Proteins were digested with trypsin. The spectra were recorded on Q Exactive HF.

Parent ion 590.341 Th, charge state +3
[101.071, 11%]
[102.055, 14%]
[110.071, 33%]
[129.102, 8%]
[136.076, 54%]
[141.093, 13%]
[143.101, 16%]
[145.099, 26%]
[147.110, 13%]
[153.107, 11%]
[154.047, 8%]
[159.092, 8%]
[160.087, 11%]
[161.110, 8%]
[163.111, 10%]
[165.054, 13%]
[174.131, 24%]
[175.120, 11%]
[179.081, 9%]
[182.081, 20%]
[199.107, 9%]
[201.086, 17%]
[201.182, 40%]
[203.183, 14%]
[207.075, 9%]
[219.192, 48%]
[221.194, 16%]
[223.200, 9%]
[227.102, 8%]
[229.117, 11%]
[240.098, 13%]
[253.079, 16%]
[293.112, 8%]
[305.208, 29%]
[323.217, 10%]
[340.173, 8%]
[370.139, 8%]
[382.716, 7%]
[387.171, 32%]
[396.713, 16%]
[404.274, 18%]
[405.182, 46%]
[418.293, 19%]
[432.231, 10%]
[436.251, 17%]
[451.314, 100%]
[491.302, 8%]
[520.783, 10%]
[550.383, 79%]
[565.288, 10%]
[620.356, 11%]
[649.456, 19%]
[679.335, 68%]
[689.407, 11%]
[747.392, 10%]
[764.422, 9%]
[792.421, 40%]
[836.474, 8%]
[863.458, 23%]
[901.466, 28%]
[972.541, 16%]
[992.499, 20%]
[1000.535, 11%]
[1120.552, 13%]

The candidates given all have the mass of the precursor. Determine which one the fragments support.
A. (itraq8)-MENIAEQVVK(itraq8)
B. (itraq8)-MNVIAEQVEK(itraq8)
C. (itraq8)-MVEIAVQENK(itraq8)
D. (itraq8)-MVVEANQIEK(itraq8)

Answer: A
Compare the matched b and y ions: 10 for A, 2 for B, 2 for C and 2 for D.

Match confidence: 0.99
Marked peaks:
101.071 imm(Q)
102.055 imm(E)
436.251 b1
451.314 y1
550.383 y2
565.288 b2
649.456 y3
679.335 b3
764.422 a4
792.421 b4
863.458 b5
992.499 b6
1120.552 b7